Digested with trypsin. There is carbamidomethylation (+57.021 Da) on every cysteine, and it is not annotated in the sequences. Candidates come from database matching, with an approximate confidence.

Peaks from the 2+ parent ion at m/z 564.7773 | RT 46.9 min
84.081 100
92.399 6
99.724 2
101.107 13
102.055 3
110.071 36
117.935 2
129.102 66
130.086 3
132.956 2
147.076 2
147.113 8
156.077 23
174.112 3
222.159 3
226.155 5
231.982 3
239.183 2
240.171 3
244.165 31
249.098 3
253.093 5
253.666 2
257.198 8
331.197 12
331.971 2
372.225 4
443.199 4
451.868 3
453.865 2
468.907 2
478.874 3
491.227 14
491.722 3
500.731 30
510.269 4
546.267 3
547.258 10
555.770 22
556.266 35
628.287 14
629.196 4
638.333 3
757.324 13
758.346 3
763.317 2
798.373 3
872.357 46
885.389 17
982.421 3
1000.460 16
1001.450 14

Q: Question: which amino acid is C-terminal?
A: Lysine, symbol K.

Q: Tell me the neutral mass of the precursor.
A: 1127.540 Da, where the mass equals 2 times (m/z − 1.00728).

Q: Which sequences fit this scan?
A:
1) KKDEHCSPK [99%]

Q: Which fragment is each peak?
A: [(147.113, "y1"), (244.165, "y2"), (331.197, "y3"), (491.227, "y4"), (628.287, "y5"), (757.324, "y6"), (872.357, "y7"), (1000.460, "y8"), (500.731, "y8++"), (257.198, "b2"), (372.225, "b3"), (638.333, "b5"), (885.389, "b7"), (443.199, "b7++"), (491.722, "b8++"), (129.102, "y1-H2O"), (130.086, "y1-NH3"), (226.155, "y2-H2O"), (239.183, "b2-H2O"), (240.171, "b2-NH3"), (101.107, "a1"), (555.770, "precursor-H2O++"), (556.266, "precursor-NH3++"), (84.081, "imm. K-NH3"), (102.055, "imm. E"), (110.071, "imm. H")]

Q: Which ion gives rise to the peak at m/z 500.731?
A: At m/z 500.731: y8++, corresponding to the last 8 residues (KDEHCSPK), charge 2+.

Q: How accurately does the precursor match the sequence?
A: Calculated m/z 564.7769 implies an error of +0.6 ppm.

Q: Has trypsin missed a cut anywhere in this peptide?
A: 2 (after K1 and K2).

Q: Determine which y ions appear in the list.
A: y1, y2, y3, y4, y5, y6, y7 and y8.